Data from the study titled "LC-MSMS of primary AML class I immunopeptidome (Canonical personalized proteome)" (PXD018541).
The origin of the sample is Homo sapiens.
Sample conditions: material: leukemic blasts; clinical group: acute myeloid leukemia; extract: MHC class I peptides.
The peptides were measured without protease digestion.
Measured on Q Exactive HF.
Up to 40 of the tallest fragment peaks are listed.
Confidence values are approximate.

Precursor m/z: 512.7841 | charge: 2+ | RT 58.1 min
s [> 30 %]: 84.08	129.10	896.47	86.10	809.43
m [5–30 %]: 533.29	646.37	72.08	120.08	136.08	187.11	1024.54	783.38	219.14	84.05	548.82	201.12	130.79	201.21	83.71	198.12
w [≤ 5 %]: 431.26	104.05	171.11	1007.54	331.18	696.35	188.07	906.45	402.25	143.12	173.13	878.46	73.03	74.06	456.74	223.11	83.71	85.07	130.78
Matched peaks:
402.25  y3 +NRL
533.29  y4 +M
646.37  y5 +L
809.43  y6 +Y
896.47  y7 +S
878.46  y7-H2O
198.12  b2-H2O
84.08  imm. K-NH3
86.10  imm. L/I
104.05  imm. M
136.08  imm. Y
Candidates:
- KSYLMNRL 0.99
Modified residues: none
Chemical formula: C45H77N13O12S
Calculated mass: 1023.5535 Da
Mass error: +0.1 ppm
Intensity explained: 56%
Protein: Guanylate-binding protein 4 (GBP4, Q96PP9)
Location: 66-73
Taxon: Homo sapiens
Order not fixed by the main ion series: N6-L8